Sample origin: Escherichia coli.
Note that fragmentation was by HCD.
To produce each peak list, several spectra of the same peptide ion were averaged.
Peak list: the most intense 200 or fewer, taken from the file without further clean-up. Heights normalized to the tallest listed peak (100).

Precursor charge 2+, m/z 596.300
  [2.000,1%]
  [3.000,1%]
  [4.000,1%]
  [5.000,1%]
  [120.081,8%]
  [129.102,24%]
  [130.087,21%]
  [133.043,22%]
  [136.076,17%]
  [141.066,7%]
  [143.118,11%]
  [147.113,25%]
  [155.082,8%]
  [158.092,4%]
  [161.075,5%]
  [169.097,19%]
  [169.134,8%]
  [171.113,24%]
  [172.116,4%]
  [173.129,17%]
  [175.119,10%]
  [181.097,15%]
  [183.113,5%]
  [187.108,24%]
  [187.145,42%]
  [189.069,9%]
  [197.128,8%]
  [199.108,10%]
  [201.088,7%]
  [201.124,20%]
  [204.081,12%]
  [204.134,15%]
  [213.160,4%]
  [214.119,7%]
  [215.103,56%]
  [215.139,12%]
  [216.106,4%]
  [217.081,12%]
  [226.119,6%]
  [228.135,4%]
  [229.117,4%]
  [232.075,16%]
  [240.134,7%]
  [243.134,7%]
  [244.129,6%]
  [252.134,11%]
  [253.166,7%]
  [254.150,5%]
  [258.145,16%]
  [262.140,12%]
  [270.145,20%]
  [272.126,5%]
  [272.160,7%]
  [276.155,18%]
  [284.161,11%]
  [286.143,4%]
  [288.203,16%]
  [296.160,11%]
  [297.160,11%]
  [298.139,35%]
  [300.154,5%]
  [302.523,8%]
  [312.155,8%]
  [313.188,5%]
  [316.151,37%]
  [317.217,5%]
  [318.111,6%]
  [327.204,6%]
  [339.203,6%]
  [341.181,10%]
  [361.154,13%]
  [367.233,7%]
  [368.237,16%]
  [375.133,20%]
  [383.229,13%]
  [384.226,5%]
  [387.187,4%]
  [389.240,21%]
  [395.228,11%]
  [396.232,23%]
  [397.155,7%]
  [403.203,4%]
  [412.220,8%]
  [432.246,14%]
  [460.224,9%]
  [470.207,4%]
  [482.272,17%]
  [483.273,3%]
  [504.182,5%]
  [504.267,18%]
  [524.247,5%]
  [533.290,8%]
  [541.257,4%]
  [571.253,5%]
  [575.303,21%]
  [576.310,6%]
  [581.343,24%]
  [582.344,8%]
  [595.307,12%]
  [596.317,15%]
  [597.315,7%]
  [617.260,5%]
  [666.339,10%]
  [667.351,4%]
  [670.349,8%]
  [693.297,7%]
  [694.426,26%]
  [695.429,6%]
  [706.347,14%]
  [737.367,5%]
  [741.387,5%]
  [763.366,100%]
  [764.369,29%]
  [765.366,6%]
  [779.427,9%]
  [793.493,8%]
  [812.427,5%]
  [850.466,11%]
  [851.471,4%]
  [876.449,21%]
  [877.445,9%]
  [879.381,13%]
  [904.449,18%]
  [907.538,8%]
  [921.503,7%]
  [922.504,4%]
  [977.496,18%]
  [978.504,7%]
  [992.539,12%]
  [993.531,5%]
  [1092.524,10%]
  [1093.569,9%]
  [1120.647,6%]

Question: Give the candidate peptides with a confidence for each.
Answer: VDTLGMADIEK
P(correct): 99%

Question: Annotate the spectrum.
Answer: 763.366 -> y7, 215.103 -> b2, 316.151 -> b3, 298.139 -> b3-H2O, 764.369 -> y7 iso1, 147.113 -> y1, 187.108 -> a2, 129.102 -> y1-H2O, 876.449 -> y8, 575.303 -> y5, 130.087 -> y1-NH3, 389.240 -> y3, 375.133 -> internal-GMAD, 504.267 -> y4, 276.155 -> y2, 977.496 -> y9, 258.145 -> y2-H2O, 706.347 -> y6, 1092.524 -> y10, 877.445 -> y8 iso1, 272.160 -> internal-TLG, 978.504 -> y9 iso1, 318.111 -> internal-MAD, 765.366 -> y7 iso2, 576.310 -> y5 iso1, 254.150 -> internal-TLG-H2O, 300.154 -> internal-ADI, 403.203 -> internal-TLGM, 216.106 -> b2 iso1, 387.187 -> internal-DTLG